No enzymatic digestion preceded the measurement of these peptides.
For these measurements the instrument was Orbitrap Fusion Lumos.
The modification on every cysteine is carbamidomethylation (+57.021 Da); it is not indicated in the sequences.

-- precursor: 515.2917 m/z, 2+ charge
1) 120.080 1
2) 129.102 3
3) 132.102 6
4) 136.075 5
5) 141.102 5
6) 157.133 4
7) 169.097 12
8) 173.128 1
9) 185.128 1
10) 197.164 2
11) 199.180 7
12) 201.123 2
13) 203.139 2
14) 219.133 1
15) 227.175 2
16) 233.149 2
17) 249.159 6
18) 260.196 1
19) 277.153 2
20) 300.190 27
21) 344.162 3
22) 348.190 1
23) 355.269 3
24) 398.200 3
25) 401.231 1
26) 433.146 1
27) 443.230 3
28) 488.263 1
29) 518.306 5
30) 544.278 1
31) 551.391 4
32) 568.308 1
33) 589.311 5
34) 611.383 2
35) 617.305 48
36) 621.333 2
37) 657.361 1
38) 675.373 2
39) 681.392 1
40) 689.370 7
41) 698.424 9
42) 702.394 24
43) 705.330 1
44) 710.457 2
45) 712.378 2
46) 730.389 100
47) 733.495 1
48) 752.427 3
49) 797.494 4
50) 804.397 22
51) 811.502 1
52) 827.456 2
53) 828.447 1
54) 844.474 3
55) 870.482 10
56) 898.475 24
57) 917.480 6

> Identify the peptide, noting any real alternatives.
RMLSELPAL (prob. 99%)

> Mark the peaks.
730.389: b6
617.305: b5
300.190: y3
702.394: a6
898.475: b8
169.097: internal PA
870.482: a8
132.102: y1
141.102: internal PA-CO
589.311: a5
203.139: y2
712.378: b6-H2O
201.123: internal LS
401.231: b3
173.128: internal LS-CO
185.128: y2-H2O
488.263: b4

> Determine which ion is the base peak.
m/z 730.389 represents b6, namely the first 6 residues (RMLSEL), charge 1+.

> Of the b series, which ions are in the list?
b3, b4, b5, b6 and b8.

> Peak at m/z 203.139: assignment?
Peak at m/z 203.139, assigned y2: the last 2 residues (AL), charge 1+.